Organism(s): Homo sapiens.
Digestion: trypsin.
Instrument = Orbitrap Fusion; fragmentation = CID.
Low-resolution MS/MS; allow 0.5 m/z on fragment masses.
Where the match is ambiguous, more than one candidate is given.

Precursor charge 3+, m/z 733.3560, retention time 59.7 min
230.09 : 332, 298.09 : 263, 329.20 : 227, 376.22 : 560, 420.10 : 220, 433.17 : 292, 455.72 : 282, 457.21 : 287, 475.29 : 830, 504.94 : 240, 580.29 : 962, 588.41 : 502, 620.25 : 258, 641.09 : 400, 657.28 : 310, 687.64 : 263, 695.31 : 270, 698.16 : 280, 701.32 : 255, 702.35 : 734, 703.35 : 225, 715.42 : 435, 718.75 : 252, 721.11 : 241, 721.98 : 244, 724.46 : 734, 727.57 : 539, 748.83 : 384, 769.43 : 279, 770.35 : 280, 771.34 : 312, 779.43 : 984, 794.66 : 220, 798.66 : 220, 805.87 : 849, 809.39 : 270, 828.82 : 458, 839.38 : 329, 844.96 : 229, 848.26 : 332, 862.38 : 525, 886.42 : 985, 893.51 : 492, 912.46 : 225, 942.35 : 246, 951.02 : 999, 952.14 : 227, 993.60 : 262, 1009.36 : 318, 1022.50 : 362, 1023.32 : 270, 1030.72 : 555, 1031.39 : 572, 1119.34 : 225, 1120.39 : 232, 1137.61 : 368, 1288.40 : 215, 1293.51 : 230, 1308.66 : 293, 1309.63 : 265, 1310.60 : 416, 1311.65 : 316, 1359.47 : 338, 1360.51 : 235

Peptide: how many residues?
Its length is 17 residues.

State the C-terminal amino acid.
Lysine, i.e. K.

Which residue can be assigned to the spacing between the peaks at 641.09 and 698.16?
The gap is 57.07, which matches glycine (G), residue mass 57.02.

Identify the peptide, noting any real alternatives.
HC[Carbamidomethyl]DEVGFNAEEAHNIVK[TMT6plex] (prob. 99%)

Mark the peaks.
y1 376.22; y2 475.29; y3 588.41; y4 702.35; y5 839.38; y6++ 455.72; y9++ 620.25; y12++ 779.43; y13++ 828.82; y14++ 893.51; y15++ 951.02; y16++ 1031.39; y16+++ 687.64; b2 298.09; b5 641.09; b6 698.16; b10++ 580.29; b11 1288.40; b12 1359.47; b13++ 748.83; b14++ 805.87; b15++ 862.38; y2-H2O 457.21; y12-H2O++ 770.35; precursor-H2O+++ 727.57; y4 iso1 703.35; b12 iso1 1360.51

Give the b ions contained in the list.
b2, b5, b6, b10, b11, b12, b13, b14 and b15.

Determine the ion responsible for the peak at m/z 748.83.
m/z 748.83, ion b13++, the first 13 residues (HCDEVGFNAEEAH), charge 2+.

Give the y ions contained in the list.
y1, y2, y3, y4, y5, y6, y9, y12, y13, y14, y15 and y16.

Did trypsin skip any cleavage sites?
Zero missed sites.